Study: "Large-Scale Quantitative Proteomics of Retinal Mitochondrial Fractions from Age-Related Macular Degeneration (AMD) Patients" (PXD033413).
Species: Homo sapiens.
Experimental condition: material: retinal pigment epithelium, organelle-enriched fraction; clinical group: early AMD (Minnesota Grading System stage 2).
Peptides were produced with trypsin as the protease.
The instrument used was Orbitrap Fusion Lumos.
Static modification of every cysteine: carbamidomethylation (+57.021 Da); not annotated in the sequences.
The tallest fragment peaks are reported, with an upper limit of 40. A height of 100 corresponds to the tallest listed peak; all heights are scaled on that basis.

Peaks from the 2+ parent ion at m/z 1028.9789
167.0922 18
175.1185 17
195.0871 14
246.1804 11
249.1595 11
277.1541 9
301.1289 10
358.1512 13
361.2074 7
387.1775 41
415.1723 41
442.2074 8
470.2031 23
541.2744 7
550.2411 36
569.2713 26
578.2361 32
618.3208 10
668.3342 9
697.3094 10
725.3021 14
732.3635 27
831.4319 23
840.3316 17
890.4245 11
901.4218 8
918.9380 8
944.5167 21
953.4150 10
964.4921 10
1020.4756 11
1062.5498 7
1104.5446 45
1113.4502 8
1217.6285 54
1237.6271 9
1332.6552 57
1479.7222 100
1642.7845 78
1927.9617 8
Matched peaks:
int GH-CO: 167.0922
y(1): 175.1185
int GH: 195.0871
int HY: 301.1289
int YGH: 358.1512
a(4): 387.1775
b(4): 415.1723
a(5): 550.2411
b(5): 578.2361
y(5): 618.3208
a(6): 697.3094
b(6): 725.3021
y(6): 732.3635
y(7): 831.4319
b(7): 840.3316
y(14)^2+: 890.4245
y(15)^2+: 918.9380
y(8): 944.5167
b(8): 953.4150
precursor-NH3^2+: 1020.4756
y(9): 1104.5446
b(9): 1113.4502
y(10): 1217.6285
y(11): 1332.6552
y(12): 1479.7222
y(13): 1642.7845
Peptide call: GYGHYFDLCLVNSNLER
Estimated confidence: very strong
Other possibilities: none
Mods: only the fixed ones; Chemical formula: C91H133N25O28S; Calculated monoisotopic mass: 2055.9473 Da; Bond coverage: 12 of 16; Organism: Homo sapiens; Measured neutral mass: 2055.943 Da